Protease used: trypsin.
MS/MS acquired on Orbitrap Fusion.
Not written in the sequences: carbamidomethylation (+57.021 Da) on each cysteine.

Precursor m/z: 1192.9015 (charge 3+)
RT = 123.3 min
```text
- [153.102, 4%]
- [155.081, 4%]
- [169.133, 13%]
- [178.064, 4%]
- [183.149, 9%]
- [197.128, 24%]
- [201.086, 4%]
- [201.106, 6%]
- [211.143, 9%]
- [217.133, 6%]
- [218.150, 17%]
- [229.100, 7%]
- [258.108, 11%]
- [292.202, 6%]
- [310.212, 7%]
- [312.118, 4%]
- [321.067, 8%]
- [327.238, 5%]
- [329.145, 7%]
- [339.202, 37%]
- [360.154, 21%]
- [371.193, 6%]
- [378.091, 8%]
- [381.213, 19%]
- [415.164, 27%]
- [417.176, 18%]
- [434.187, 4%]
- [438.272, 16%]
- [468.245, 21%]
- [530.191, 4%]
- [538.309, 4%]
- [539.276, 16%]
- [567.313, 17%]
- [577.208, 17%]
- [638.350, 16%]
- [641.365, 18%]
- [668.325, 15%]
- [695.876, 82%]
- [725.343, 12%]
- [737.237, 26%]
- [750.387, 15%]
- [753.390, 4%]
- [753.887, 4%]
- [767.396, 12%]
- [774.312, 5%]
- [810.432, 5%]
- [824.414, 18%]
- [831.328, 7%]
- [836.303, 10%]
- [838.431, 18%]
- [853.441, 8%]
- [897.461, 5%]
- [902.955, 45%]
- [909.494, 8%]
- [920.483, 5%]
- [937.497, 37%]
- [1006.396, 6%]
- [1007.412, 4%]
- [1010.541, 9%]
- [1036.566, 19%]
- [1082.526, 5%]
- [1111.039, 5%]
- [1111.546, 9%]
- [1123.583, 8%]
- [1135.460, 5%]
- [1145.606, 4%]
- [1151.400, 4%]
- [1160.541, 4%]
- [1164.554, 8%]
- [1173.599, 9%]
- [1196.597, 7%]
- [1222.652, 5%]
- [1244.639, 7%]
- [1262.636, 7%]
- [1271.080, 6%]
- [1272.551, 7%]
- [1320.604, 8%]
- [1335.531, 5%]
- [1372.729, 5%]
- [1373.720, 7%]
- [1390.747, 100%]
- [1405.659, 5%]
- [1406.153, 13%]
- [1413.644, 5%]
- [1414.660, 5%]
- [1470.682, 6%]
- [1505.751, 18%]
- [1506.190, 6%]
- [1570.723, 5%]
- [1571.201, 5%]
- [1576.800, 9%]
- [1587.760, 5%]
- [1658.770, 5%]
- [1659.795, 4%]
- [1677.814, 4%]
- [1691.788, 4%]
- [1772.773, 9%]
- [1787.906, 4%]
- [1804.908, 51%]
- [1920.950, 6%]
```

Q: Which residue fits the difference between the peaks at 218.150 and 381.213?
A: Delta = 163.063; match: tyrosine (Y) (residue mass 163.063).

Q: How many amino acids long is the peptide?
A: It contains 32 residues.

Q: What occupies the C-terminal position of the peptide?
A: Lysine, K.

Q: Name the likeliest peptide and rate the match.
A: VPLQEAEGIVCCGPFDPMADPAVNRPDFLYAK [98%]

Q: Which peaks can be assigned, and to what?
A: y2 at 218.15; y3 at 381.21; y5 at 641.37; y7 at 853.44; y9 at 1123.58; y10 at 1222.65; y12 at 1390.75; y12²⁺ at 695.88; y13²⁺ at 753.39; y14 at 1576.80; y16 at 1804.91; y16²⁺ at 902.96; y19²⁺ at 1082.53; y20²⁺ at 1111.04; y22²⁺ at 1271.08; y23²⁺ at 1320.60; y25²⁺ at 1405.66; b2 at 197.13; b3 at 310.21; b4 at 438.27; b5 at 567.31; b6 at 638.35; b7 at 767.40; b8 at 824.41; b9 at 937.50; b10 at 1036.57; b11 at 1196.60; b13 at 1413.64; y12-H2O at 1372.73; y12-NH3 at 1373.72; b3-H2O at 292.20; a2 at 169.13; int GP at 155.08; int PL-CO at 183.15; int EA at 201.09; int PM-CO at 201.11; int PL at 211.14; int PM at 229.10; int QE at 258.11; int CC at 321.07; int QEA at 329.15; int PLQ at 339.20; int PFD at 360.15; int LQE at 371.19; int CCG at 378.09; int DPMA at 415.16; int GPFD at 417.18; int PLQE at 468.25; int PAVNR at 538.31; int PLQEAE at 668.33; y13²⁺+i at 753.89; y20²⁺+i at 1111.55; y25²⁺+i at 1406.15

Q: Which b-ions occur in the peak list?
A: b2, b3, b4, b5, b6, b7, b8, b9, b10, b11 and b13.

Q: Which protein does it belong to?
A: HAD-superfamily subfamily IIA hydrolase, TIGR01459 (SPO3151, Q5LNQ2, Ruegeria pomeroyi), residues 128 to 159.

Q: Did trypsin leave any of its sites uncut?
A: Zero.

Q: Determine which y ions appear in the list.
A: y2, y3, y5, y7, y9, y10, y12, y13, y14, y16, y19, y20, y22, y23 and y25.